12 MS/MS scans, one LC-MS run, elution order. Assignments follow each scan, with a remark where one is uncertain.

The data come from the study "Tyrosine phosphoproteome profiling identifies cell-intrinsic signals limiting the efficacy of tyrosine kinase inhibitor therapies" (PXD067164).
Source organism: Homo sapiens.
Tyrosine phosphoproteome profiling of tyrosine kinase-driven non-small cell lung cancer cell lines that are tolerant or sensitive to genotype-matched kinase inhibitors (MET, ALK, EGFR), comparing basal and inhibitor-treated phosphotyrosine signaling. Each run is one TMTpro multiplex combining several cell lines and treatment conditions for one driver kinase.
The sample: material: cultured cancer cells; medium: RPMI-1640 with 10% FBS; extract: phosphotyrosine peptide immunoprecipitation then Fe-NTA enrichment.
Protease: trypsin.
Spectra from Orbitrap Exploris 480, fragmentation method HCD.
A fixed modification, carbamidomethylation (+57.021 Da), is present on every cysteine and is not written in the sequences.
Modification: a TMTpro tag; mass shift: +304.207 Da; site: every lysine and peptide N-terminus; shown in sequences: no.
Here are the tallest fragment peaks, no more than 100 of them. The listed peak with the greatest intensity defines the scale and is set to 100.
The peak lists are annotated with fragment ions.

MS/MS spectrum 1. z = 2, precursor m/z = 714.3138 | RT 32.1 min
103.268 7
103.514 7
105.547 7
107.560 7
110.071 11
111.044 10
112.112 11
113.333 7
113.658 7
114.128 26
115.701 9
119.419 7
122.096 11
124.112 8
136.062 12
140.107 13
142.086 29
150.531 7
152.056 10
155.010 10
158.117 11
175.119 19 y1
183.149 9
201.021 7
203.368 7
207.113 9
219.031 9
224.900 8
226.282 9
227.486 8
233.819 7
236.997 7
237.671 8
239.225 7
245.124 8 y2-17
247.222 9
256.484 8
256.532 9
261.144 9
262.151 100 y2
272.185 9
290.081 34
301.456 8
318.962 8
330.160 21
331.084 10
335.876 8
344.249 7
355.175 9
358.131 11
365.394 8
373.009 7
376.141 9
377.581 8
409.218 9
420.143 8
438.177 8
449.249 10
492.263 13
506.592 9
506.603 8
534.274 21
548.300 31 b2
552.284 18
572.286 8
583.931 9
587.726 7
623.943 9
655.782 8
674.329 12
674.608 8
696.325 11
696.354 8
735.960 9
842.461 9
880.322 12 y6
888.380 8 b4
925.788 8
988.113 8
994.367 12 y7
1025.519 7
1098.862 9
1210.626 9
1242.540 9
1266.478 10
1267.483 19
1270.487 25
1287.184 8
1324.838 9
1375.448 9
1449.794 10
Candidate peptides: {"ENPY[Phospho]YDSR": "90%", "ENPYY[Phospho]DSR": "5%"}
The site of the modification is ambiguous.
Formula: C53[13C]7H88N13[15N]2O23P; Residues the ladder does not order: P3-Y4, Y5-D6

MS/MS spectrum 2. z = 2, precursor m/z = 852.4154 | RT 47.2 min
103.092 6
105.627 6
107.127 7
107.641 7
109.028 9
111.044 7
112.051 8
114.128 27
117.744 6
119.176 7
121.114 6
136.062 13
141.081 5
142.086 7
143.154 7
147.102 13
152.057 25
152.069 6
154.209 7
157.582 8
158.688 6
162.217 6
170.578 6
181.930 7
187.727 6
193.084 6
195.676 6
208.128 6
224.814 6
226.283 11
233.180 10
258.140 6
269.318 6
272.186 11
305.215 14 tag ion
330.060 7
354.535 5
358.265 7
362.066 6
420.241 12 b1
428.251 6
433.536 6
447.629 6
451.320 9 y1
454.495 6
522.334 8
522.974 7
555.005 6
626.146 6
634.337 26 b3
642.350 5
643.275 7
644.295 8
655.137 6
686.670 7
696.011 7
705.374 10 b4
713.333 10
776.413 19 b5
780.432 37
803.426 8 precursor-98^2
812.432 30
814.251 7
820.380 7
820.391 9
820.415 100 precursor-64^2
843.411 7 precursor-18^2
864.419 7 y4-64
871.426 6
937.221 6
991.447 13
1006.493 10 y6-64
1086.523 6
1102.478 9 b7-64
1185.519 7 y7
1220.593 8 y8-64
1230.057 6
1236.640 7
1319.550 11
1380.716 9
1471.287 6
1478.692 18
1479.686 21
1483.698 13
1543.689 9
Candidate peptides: {"DVDAAY[Phospho]M[Oxidation]SK": "85%"}
Formula: C58[13C]14H117N12[15N]4O26PS; Residues the ladder does not order: Y6-S8

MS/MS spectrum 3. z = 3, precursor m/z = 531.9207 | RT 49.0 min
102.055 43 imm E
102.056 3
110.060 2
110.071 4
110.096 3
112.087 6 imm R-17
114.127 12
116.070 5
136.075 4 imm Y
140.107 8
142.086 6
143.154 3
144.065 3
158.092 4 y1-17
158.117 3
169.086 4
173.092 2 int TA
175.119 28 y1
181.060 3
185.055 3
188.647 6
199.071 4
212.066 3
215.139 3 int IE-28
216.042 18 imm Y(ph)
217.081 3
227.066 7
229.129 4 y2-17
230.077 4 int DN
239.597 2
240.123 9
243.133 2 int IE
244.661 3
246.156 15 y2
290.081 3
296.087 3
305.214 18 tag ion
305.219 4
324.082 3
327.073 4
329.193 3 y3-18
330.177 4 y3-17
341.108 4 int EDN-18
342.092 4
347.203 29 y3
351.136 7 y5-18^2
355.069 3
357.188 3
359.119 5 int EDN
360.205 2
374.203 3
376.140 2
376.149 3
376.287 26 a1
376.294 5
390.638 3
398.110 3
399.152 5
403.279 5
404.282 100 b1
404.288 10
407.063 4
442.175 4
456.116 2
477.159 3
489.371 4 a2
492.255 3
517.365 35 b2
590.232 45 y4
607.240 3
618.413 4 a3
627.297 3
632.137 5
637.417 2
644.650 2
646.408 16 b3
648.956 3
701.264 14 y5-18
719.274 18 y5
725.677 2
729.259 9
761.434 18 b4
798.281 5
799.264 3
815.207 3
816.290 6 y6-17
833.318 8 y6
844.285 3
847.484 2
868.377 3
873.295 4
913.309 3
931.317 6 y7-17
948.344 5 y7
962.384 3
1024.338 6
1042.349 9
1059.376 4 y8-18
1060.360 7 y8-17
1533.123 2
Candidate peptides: {"VIEDNEY[Phospho]TAR": "99%"}
Formula: C59[13C]7H106N15[15N]2O26P; Residues the ladder does not order: none

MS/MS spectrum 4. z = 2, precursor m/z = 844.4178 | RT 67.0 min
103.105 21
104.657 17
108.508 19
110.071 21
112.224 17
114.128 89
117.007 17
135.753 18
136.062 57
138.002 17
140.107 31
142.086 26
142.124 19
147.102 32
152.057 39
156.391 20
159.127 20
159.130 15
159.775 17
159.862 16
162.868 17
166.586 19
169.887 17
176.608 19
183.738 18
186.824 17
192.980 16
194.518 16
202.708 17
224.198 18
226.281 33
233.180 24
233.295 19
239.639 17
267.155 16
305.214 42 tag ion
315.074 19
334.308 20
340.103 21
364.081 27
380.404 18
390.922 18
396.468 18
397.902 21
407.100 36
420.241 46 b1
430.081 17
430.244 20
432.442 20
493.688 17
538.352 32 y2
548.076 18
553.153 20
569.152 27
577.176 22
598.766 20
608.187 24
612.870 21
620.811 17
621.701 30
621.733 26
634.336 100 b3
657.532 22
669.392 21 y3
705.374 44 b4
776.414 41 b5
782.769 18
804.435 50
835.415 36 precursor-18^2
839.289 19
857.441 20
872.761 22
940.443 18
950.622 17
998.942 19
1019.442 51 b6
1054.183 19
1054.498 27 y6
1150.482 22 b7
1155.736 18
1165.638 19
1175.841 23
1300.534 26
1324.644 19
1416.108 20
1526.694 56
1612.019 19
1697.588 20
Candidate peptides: {"DVDAAY[Phospho]MSK": "99%"}
Formula: C58[13C]14H117N12[15N]4O25PS; Residues the ladder does not order: V2-D3, S8-K9

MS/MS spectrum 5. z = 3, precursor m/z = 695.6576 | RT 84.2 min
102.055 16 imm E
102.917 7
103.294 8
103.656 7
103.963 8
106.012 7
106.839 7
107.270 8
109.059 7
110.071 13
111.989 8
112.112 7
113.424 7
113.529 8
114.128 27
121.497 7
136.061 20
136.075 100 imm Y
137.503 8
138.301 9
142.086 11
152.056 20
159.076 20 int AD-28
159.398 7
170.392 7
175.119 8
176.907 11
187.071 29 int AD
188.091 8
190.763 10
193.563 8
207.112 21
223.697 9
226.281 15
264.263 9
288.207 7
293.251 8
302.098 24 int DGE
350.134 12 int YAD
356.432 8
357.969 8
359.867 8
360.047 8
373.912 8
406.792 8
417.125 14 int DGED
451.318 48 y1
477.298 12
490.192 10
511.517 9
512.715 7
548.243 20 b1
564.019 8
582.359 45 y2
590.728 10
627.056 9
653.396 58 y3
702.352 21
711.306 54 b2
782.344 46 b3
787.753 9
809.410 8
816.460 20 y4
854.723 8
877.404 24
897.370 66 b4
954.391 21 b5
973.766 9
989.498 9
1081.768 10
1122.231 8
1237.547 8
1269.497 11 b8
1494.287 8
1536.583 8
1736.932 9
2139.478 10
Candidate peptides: {"Y[Phospho]YADGEDAYAMK": "98%"}
Formula: C78[13C]14H136N15[15N]4O31PS; Residues the ladder does not order: E6-A8

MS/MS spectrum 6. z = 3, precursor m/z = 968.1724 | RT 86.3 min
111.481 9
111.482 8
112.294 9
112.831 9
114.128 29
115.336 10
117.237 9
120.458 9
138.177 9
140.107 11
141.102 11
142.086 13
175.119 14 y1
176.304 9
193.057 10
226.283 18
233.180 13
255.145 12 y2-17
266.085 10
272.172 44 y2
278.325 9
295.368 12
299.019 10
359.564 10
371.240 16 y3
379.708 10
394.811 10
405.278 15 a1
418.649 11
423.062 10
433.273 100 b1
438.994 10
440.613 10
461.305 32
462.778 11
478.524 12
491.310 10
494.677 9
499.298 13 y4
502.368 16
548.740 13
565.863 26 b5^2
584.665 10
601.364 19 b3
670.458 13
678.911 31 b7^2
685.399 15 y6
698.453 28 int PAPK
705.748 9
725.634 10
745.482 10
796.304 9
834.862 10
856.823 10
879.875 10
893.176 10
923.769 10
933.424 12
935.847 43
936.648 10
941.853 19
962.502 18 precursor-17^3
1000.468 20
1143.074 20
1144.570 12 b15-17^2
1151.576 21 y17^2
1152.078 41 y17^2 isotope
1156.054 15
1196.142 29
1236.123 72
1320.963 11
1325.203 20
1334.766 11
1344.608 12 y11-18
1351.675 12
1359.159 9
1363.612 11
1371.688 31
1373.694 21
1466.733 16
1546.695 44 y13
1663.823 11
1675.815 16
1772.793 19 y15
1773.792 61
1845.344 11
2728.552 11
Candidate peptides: {"QPAPKPEPSFSEY[Phospho]ASVQVPR": "90%"}
Formula: C116[13C]14H203N28[15N]4O40P; Residues the ladder does not order: P2-A3, P4-K5, P6-E7, P8-A14, S15-V16

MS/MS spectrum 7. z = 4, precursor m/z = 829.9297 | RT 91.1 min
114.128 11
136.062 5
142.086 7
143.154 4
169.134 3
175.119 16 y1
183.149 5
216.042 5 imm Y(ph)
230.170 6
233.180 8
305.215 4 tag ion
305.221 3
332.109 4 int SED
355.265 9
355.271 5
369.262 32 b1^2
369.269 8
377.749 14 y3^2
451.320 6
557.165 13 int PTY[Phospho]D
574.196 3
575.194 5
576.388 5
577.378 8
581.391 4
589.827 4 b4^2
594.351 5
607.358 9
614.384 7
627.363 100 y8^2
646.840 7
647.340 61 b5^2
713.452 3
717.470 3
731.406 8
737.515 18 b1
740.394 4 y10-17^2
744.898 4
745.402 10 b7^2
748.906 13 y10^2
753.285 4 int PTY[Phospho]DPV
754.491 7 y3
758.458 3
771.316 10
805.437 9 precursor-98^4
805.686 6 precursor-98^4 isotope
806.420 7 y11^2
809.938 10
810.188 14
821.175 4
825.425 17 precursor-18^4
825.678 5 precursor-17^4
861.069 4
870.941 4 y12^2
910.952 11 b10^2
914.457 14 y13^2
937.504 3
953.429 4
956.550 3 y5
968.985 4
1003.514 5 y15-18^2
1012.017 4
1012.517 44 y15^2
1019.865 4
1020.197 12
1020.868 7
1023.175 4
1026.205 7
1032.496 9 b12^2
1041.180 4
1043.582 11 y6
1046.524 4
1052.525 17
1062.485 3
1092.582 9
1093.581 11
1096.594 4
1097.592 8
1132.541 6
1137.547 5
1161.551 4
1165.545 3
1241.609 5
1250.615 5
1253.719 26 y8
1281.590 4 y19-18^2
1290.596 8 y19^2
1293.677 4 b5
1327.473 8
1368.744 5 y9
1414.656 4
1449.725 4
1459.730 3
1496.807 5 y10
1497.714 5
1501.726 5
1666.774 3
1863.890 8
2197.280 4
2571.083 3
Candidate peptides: {"KPTY[Phospho]DPVSEDQDPLSSDFKR": "99%"}
Formula: C125[13C]21H230N29[15N]6O49P; Residues the ladder does not order: P2-Y4, P6-V7, P13-L14, S16-D17, F18-K19

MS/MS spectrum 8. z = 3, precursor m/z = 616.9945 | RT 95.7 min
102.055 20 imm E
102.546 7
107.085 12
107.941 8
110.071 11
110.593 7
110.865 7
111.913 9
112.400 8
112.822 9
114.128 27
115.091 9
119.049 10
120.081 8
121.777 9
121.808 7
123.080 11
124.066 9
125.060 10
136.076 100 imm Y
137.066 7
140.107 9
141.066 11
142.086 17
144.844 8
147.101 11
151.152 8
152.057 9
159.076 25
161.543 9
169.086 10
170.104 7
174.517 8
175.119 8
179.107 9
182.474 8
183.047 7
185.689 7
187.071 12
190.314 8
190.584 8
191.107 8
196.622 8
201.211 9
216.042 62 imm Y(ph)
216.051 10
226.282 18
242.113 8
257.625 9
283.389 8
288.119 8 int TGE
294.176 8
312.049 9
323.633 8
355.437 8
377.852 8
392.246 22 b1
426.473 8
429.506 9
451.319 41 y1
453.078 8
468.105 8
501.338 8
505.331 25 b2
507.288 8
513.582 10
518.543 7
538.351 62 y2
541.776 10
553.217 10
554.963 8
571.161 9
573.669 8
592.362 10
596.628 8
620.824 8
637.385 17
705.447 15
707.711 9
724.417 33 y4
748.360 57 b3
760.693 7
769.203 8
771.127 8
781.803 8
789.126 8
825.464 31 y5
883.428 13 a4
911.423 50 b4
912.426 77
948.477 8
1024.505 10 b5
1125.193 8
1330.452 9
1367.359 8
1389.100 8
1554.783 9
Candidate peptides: {"SIY[Phospho]YITGESK": "99%"}
Formula: C69[13C]14H132N13[15N]4O27P; Residues the ladder does not order: G7-E8

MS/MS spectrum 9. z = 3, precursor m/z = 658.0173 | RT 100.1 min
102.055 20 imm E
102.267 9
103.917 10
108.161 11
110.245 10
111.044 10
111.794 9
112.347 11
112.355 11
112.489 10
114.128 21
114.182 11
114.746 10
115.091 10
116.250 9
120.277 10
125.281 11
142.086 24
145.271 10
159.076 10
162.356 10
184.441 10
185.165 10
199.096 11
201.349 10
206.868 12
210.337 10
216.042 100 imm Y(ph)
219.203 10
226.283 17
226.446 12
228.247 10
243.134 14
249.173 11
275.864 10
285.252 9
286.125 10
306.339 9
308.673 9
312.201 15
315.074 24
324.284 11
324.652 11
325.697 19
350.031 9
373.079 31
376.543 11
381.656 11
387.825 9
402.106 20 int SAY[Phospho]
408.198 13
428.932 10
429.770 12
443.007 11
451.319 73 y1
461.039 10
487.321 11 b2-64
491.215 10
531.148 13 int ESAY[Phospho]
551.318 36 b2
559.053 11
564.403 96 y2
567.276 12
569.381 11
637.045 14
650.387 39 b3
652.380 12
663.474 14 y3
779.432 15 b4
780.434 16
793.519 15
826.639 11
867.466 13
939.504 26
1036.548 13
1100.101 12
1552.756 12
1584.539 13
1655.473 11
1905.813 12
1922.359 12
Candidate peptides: {"M[Oxidation]VVESAY[Phospho]EVIK": "70%", "M[Oxidation]VVES[Phospho]AYEVIK": "25%"}
The site of the modification is ambiguous.

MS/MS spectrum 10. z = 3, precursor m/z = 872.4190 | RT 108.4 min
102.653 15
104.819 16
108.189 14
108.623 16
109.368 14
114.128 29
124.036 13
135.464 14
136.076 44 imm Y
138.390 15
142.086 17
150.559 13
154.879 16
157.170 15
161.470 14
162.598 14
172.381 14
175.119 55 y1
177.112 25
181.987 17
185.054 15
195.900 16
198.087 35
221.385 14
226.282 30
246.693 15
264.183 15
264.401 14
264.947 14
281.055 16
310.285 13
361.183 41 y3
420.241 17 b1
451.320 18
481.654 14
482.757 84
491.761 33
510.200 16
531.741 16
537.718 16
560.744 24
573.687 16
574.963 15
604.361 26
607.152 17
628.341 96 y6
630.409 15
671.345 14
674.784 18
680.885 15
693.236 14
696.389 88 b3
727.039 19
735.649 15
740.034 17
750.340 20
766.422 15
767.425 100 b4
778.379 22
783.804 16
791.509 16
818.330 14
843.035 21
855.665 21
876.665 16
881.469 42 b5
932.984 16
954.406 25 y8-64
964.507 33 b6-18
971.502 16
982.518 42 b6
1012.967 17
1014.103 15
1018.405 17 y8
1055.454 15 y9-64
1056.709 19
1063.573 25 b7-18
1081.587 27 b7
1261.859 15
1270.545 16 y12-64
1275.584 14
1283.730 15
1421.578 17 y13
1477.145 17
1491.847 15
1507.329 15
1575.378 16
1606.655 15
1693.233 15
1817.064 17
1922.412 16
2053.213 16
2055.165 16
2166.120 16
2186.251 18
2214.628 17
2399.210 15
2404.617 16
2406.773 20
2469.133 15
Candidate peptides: {"DLYANTVLSGGTTM[Oxidation]Y[Phospho]PGIADR": "98%"}
Formula: C104[13C]7H177N26[15N]2O40PS; Residues the ladder does not order: L2-Y3, S9-T13, M14-Y15, P16-I18, A19-D20

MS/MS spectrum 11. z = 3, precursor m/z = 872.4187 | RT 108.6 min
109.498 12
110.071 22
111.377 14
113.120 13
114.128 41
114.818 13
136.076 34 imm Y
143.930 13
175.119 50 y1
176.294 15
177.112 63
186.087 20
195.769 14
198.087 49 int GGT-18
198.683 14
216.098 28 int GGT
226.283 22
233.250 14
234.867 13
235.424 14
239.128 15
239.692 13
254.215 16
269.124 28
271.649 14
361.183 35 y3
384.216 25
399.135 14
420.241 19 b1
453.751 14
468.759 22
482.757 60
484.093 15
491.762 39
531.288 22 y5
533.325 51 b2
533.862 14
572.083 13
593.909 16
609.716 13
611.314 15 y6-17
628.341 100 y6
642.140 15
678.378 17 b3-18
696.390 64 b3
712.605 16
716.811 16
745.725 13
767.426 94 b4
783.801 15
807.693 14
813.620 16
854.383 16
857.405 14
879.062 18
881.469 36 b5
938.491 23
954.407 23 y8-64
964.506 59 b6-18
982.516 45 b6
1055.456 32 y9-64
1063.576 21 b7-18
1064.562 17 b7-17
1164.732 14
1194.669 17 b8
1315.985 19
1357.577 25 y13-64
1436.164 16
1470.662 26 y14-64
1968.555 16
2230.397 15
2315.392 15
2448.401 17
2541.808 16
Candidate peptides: {"DLYANTVLSGGTTM[Oxidation]Y[Phospho]PGIADR": "50%", "DLYANTVLSGGTT[Phospho]M[Oxidation]YPGIADR": "20%", "DLYANTVLSGGT[Phospho]TM[Oxidation]YPGIADR": "20%", "DLYANTVLS[Phospho]GGTTM[Oxidation]YPGIADR": "10%"}
The site of the modification is ambiguous.

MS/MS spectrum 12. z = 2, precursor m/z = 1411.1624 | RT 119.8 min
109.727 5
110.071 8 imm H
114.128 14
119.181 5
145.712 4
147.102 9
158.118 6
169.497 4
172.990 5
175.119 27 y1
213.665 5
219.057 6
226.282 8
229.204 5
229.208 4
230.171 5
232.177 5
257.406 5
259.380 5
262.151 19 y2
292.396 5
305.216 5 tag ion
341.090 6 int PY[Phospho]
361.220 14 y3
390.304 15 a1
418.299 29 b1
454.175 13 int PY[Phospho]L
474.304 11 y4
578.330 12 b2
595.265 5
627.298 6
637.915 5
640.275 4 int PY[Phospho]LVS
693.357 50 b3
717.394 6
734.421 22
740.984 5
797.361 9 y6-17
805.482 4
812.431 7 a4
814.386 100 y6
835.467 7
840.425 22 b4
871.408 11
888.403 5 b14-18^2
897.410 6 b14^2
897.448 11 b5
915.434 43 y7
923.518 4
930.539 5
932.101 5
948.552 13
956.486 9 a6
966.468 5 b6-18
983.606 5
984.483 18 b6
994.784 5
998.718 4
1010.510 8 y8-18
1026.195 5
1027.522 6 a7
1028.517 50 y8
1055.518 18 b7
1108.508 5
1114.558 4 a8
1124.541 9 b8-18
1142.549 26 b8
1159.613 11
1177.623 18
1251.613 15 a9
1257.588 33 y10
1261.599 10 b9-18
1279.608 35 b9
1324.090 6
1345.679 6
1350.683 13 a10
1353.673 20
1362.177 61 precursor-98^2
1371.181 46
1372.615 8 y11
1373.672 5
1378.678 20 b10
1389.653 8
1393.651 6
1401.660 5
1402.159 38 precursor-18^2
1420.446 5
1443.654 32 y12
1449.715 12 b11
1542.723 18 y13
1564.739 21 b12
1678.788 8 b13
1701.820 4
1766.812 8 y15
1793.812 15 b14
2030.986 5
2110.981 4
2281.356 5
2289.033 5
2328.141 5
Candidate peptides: {"LCDFGSASHVADNDITPY[Phospho]LVSR": "75%", "LCDFGSASHVADNDIT[Phospho]PYLVSR": "25%"}
The site of the modification is ambiguous.